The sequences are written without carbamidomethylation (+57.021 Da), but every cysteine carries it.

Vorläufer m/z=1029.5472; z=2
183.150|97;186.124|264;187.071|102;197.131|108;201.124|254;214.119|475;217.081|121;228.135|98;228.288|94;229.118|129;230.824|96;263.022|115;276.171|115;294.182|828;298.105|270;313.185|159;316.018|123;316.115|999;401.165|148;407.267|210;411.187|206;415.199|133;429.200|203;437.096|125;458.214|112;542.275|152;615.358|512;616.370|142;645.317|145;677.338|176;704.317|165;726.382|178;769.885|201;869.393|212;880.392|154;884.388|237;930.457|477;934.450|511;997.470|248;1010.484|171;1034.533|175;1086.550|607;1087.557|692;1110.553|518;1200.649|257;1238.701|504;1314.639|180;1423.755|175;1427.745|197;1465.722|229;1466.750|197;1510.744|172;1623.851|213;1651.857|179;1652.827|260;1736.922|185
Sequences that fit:
  EGEIIQSDRPGENILLFK 85%
  other 15%
Molecular formula: C91H148N24O30
Calculated monoisotopic mass: 2057.0793 Da
Precursor mass error: +0.3 ppm
Bonds covered: 7 of 17
Residues whose order the peaks leave open: E1-G2, Q6-I14, F17-K18
Interpreted peaks: 187.07 = b2; 276.17 = y2-H2O; 294.18 = y2; 298.11 = b3-H2O; 316.12 = b3; 407.27 = y3; 411.19 = b4-H2O; 429.20 = b4; 542.28 = b5; 704.32 = b13-H2O++; 769.89 = b14++; 1010.48 = b9-H2O; 1651.86 = b15

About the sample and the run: The sample: organism: Escherichia coli prey with Bdellovibrio bacteriovorus predator; strain: B. bacteriovorus HD100 Δbd0875 on E. coli S17-1; material: empty bdelloplasts enriched by Percoll gradient; genotype: predator deletion of bd0875 (MIDAS adhesin). For digestion, trypsin was used. Measured on Q Exactive (HCD).